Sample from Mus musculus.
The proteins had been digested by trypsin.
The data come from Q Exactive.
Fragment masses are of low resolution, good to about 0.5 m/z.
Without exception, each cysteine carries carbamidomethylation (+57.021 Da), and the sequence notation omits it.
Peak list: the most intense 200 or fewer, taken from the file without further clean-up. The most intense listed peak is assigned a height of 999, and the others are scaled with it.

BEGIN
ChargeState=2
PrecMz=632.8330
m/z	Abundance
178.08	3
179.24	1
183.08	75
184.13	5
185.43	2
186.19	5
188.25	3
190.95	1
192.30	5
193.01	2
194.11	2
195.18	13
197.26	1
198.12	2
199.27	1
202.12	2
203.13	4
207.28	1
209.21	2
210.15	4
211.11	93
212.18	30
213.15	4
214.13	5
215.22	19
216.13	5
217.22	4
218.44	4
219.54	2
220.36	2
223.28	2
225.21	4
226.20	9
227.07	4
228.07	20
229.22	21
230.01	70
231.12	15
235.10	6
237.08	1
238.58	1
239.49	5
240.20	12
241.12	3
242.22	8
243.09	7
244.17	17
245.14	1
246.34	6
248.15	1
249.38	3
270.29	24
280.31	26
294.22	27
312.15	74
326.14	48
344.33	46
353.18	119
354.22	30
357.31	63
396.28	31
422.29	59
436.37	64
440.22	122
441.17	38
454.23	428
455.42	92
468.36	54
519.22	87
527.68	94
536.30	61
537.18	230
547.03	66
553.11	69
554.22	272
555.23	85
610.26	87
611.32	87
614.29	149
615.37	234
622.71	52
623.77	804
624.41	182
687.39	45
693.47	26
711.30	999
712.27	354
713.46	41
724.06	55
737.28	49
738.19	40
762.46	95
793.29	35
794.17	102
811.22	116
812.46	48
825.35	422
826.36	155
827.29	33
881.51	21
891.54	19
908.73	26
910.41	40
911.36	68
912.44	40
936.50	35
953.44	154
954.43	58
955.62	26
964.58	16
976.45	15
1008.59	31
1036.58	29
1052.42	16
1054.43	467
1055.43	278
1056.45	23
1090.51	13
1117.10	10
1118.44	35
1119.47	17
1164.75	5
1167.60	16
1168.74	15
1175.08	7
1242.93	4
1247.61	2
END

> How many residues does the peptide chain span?
Its length is 11 residues.

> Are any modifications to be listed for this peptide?
No.

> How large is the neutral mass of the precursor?
Mass (neutral) 1263.651 Da, computed as (m/z − 1.00728) × 2.

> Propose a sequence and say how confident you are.
PITQNPCPPLK [strong]

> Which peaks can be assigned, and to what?
y3 +PLK at 357.31; y4 +P at 454.23; y5 +C at 614.29; y6 +P at 711.30; y7 +N at 825.35; y8 +Q at 953.44; y9 +T at 1054.43; y9^2 at 527.68; b2 +PI at 211.11; b3 +T at 312.15; b4 +Q at 440.22; b5 +N at 554.22; b7 +PC at 811.22; b10 +PPL at 1118.44; b3-H2O at 294.22; b4-H2O at 422.29; b5-H2O at 536.30; b5-NH3 at 537.18; b7-H2O at 793.29; a2 at 183.08; parent-H2O^2 at 623.77; b4 M+1 at 441.17; y4 M+1 at 455.42; b5 M+1 at 555.23; y6 M+1 at 712.27; y7 M+1 at 826.36; y8 M+1 at 954.43; y9 M+1 at 1055.43; b10 M+1 at 1119.47

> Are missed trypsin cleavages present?
No, none.

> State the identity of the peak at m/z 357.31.
At m/z 357.31 the ion is y3, which denotes the last 3 residues (PLK), charge 1+.

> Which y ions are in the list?
y3, y4, y5, y6, y7, y8 and y9.